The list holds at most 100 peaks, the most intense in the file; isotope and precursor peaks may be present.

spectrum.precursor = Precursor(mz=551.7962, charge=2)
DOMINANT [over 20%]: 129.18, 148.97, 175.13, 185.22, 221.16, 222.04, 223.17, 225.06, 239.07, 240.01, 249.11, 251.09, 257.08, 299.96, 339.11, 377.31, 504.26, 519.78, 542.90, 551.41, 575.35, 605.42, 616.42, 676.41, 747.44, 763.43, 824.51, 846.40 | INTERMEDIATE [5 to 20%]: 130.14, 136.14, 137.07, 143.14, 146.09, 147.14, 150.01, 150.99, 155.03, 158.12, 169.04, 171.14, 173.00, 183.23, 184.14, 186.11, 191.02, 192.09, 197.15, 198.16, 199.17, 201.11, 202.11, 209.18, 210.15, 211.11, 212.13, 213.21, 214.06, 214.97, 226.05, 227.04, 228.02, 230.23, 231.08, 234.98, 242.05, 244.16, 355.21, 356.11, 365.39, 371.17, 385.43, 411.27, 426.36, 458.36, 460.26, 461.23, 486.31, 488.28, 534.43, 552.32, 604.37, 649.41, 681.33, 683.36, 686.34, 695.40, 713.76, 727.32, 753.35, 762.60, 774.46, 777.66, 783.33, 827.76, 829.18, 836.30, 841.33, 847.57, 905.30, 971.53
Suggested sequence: QQVATAIESR
Confidence: very strong, 99%
Mods: none | Intensity explained: 26% | Bond coverage: 7 of 9
Identified fragments: {"542.90": "precursor-H2O 2+", "239.07": "b2-H2O", "747.44": "y7", "175.13": "y1", "676.41": "y6", "846.40": "y8", "504.26": "y4", "575.35": "y5", "257.08": "b2", "486.31": "y4-H2O", "847.57": "y8 13C", "356.11": "b3", "695.40": "b7-NH3", "158.12": "y1-NH3", "841.33": "b8", "244.16": "y2-H2O"}

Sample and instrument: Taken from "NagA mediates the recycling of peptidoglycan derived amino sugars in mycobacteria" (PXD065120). Sampled organism(s): Mycolicibacterium smegmatis. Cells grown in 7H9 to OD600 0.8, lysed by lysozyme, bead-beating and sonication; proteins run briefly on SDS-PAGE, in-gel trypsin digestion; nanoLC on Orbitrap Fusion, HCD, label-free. Digestion protease: trypsin. Instrument = Orbitrap Fusion. Fragment m/z values are accurate only to about 0.5.